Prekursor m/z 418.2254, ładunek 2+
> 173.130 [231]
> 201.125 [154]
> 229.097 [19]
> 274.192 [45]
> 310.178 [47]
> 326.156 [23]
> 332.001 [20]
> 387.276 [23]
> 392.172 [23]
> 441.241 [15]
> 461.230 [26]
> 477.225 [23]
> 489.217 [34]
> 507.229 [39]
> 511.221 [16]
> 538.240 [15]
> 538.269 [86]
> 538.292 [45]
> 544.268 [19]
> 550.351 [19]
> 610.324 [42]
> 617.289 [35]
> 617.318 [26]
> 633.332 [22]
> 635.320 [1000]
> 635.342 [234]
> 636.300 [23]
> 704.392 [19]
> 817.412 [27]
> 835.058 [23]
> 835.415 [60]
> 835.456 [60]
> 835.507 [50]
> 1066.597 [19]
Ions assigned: 310.18 y2 +YK | 538.27 y4 +PM | 635.32 y5 +P | 201.13 b2 +SL | 173.13 a2 | 489.22 int PPMY
Top candidate: SLPPMYK, moderate, 65%

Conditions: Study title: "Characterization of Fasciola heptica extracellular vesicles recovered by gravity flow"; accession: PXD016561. Sample species: Fasciola hepatica. Extracellular vesicles from 5 h adult worm excretory-secretory culture, concentrated by gravity flow dialysis (1000 kDa) and 0.2 µm filtered; in-solution trypsin digestion, C18 stage tip, nanoLC-ESI-MS/MS on Orbitrap Fusion, Mascot/Scaffold search. Experimental condition: material: extracellular vesicles from excretory-secretory products; time: adult stage, 5 h culture; extract: gravity flow dialysis isolation. The digesting enzyme was trypsin.